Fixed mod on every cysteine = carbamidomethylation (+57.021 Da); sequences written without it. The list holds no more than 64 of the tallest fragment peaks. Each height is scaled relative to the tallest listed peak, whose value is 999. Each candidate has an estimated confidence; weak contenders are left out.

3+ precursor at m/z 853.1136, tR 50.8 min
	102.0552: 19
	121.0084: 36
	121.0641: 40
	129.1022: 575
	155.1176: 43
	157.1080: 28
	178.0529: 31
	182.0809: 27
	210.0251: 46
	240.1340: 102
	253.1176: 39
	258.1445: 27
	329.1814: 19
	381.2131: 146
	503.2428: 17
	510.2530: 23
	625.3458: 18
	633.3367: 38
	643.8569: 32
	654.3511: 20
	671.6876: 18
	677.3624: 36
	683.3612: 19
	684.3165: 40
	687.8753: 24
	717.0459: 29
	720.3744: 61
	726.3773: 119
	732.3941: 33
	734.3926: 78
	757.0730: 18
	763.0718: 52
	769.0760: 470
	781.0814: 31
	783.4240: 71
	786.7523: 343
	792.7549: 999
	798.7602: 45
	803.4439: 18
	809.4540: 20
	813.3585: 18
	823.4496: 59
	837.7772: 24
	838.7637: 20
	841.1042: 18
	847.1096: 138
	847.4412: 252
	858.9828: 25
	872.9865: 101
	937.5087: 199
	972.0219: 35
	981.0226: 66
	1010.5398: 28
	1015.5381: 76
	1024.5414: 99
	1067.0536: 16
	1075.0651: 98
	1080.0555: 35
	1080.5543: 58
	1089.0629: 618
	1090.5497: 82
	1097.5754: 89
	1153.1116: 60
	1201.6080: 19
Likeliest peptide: RYLAEVATGEKRATVVESSEKAY 0.99
Modified residues: none
Mass error: +0.2 ppm
Backbone bonds with an ion: 13 of 22
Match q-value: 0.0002
Species: Homo sapiens
Stretches of unproven order: R1-E5, T8-E10, K11-R12, A13-V15
Fragment annotation:
	102.0552: 19 E immonium
	121.0084: 36 n/a
	121.0641: 40 n/a
	129.1022: 575 n/a
	155.1176: 43 n/a
	157.1080: 28 n/a
	178.0529: 31 n/a
	182.0809: 27 y1
	210.0251: 46 n/a
	240.1340: 102 n/a
	253.1176: 39 y2
	258.1445: 27 n/a
	329.1814: 19 int(EKA)
	381.2131: 146 y3
	503.2428: 17 n/a
	510.2530: 23 y4
	625.3458: 18 n/a
	633.3367: 38 b5
	643.8569: 32 n/a
	654.3511: 20 n/a
	671.6876: 18 n/a
	677.3624: 36 n/a
	683.3612: 19 n/a
	684.3165: 40 y6
	687.8753: 24 b12^2+
	717.0459: 29 n/a
	720.3744: 61 n/a
	726.3773: 119 n/a
	732.3941: 33 b6
	734.3926: 78 y13^2+
	757.0730: 18 n/a
	763.0718: 52 n/a
	769.0760: 470 n/a
	781.0814: 31 n/a
	783.4240: 71 n/a
	786.7523: 343 n/a
	792.7549: 999 n/a
	798.7602: 45 n/a
	803.4439: 18 b7
	809.4540: 20 n/a
	813.3585: 18 y7
	823.4496: 59 b15^2+
	837.7772: 24 n/a
	838.7637: 20 n/a
	841.1042: 18 n/a
	847.1096: 138 precursor-H2O^3+
	847.4412: 252 precursor-NH3^3+
	858.9828: 25 n/a
	872.9865: 101 b16^2+
	937.5087: 199 b17^2+
	972.0219: 35 b18-H2O^2+
	981.0226: 66 b18^2+
	1010.5398: 28 n/a
	1015.5381: 76 b19-H2O^2+
	1024.5414: 99 b19^2+
	1067.0536: 16 n/a
	1075.0651: 98 n/a
	1080.0555: 35 b20-H2O^2+
	1080.5543: 58 b20-NH3^2+
	1089.0629: 618 b20^2+
	1090.5497: 82 b10
	1097.5754: 89 n/a
	1153.1116: 60 b21^2+
	1201.6080: 19 b11-NH3

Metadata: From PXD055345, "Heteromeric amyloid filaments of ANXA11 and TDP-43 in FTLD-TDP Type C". Material from Homo sapiens was analysed. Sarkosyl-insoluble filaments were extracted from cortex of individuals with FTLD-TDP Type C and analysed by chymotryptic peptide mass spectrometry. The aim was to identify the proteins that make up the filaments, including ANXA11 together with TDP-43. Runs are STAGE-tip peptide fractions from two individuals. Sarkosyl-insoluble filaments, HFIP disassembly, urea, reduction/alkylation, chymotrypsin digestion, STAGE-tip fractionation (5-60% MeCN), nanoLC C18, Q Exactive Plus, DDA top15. The sample: material: prefrontal cortex, sarkosyl-insoluble filament extract; clinical group: FTLD-TDP type C; extract: sarkosyl-insoluble, chymotrypsin digest; fraction: 3. Enzymatic digestion was performed using chymotrypsin. Precursors were fragmented using HCD; instrument: Q Exactive Plus.